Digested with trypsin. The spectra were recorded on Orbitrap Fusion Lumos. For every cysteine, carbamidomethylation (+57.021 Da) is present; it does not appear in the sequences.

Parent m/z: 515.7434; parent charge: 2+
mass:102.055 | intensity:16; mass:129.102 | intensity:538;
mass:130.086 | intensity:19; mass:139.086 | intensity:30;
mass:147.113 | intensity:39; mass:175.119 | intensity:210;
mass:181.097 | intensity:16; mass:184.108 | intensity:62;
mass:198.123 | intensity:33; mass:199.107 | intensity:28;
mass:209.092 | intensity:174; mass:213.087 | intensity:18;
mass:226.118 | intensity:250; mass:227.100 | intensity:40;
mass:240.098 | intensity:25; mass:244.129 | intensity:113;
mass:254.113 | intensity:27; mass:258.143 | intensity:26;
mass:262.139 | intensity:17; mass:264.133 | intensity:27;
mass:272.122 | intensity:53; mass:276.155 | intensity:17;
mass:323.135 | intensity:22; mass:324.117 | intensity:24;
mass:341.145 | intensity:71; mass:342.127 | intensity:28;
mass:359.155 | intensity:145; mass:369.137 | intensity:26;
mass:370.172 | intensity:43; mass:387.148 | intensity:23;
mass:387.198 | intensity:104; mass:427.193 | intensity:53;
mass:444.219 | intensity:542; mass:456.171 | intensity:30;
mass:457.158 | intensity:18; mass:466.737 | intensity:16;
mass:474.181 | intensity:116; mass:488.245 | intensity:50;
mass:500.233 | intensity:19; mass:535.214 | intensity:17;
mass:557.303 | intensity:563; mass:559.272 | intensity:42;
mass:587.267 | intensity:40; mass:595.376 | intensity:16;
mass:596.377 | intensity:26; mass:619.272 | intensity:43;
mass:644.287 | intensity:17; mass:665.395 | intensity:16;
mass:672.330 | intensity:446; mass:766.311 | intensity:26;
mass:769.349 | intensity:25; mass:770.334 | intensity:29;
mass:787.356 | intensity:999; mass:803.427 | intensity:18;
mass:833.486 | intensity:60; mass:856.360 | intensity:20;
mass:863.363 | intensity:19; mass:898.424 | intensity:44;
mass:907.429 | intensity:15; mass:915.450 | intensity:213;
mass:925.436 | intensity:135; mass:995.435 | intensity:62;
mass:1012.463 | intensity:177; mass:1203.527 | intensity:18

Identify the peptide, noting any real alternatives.
DKDDLGPDR, 99%

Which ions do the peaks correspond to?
[(175.119, "y1 +R"), (387.198, "y3 +PD"), (444.219, "y4 +G"), (557.303, "y5 +L"), (672.330, "y6 +D"), (787.356, "y7 +D"), (915.450, "y8 +K"), (244.129, "b2 +DK"), (359.155, "b3 +D"), (474.181, "b4 +D"), (587.267, "b5 +L"), (644.287, "b6 +G"), (856.360, "b8 +PD"), (370.172, "y3-17"), (427.193, "y4-17"), (769.349, "y7-18"), (770.334, "y7-17"), (898.424, "y8-17"), (226.118, "b2-18"), (227.100, "b2-17"), (341.145, "b3-18"), (342.127, "b3-17"), (456.171, "b4-18"), (457.158, "b4-17"), (559.272, "a5"), (213.087, "int PD")]

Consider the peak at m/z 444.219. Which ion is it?
m/z 444.219 is assigned as y4, that is, the last 4 residues (GPDR), charge 1+.

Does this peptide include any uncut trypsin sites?
Missed cleavages: 1; C-terminal to K2.

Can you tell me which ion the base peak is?
The identity of the m/z 787.356 peak is y7: the last 7 residues (DDLGPDR), charge 1+.

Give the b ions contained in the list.
b2, b3, b4, b5, b6 and b8.